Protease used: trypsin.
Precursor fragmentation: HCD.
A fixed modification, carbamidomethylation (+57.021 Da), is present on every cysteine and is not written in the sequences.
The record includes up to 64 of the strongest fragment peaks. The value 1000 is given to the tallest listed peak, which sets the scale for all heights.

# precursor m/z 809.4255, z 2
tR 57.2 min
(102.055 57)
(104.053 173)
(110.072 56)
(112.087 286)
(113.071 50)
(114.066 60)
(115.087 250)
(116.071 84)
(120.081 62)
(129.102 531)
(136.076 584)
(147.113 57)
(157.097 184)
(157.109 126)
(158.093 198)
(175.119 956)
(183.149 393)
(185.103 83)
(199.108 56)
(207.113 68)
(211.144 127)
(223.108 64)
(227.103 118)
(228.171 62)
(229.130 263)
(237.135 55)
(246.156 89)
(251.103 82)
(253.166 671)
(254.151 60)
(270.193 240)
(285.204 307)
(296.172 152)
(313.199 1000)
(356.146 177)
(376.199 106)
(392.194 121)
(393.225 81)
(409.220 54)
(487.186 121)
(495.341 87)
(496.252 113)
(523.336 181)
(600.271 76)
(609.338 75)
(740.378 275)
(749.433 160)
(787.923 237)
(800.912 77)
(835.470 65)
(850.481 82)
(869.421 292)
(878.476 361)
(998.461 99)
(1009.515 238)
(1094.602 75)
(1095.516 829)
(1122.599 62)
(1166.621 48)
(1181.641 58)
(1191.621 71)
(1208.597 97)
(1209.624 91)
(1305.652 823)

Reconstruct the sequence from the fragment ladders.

Precursor neutral mass is 1616.836 Da (m/z 809.4255, charge state 2+).

Stepping through the y ions from the C-terminus, beginning from water plus a proton (19.018):
y1 175.119: +156.101 = R
y2 246.156: +71.037 = A
y3 409.220: +163.064 = Y
y4 496.252: +87.032 = S
y5 609.338: +113.086 = L/I
y6 740.378: +131.040 = M
y7 869.421: +129.043 = E
y8 998.461: +129.040 = E
y9 1095.516: +97.055 = P
y10 1208.597: +113.081 = L/I
y11 1305.652: +97.055 = P
Interval from the last y ion to the full peptide (MH+): 312.19 = tentatively R + R

Reading the b ions from the N-terminus, with a proton (1.007) as the start:
b ion 157.097: +156.090 = a mass that would fit R, or G + V
b ion 313.199: +156.102 = R
b ion 523.336: +210.137 = a mass that would fit L/I + P
b ion 749.433: +226.097 = a mass that would fit E + P
b ion 878.476: +129.043 = E
b ion 1009.515: +131.039 = M
b ion 1122.599: +113.084 = L/I
b ion 1209.624: +87.025 = S
From the last b ion to the whole peptide (MH+ - H2O): 390.21 = an unassigned stretch

The steps fix [156.090]RPLPEEMLSYAR, where a mass stands for residues that they leave open. L stands for leucine or isoleucine, which have the same mass.

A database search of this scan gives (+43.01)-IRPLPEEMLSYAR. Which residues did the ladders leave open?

- (+43.01)-I: calculated 156.090, observed 156.090
The peptide's calculated mass is 1616.834 Da.

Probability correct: 0.99
Assigned peaks: {"175.119": "y(1)", "246.156": "y(2)", "409.220": "y(3)", "496.252": "y(4)", "609.338": "y(5)", "740.378": "y(6)", "869.421": "y(7)", "998.461": "y(8)", "1095.516": "y(9)", "1208.597": "y(10)", "1305.652": "y(11)", "157.097": "b(1)", "313.199": "b(2)", "523.336": "b(4)", "749.433": "b(6)", "878.476": "b(7)", "1009.515": "b(8)", "1122.599": "b(9)", "1209.624": "b(10)", "157.109": "y(1)-H2O", "158.093": "y(1)-NH3", "229.130": "y(2)-NH3", "392.194": "y(3)-NH3", "296.172": "b(2)-NH3", "393.225": "b(3)-NH3", "1191.621": "b(10)-H2O", "129.102": "a(1)", "285.204": "a(2)", "495.341": "a(4)", "850.481": "a(7)", "1094.602": "a(9)", "1181.641": "a(10)", "800.912": "precursor-NH3²⁺", "183.149": "int PL-CO", "199.108": "int PE-CO", "211.144": "int PL", "223.108": "int SY-CO", "227.103": "int PE", "251.103": "int SY", "356.146": "int PEE", "487.186": "int PEEM", "600.271": "int PEEML", "102.055": "imm. E", "104.053": "imm. M", "112.087": "imm. R-NH3", "136.076": "imm. Y"}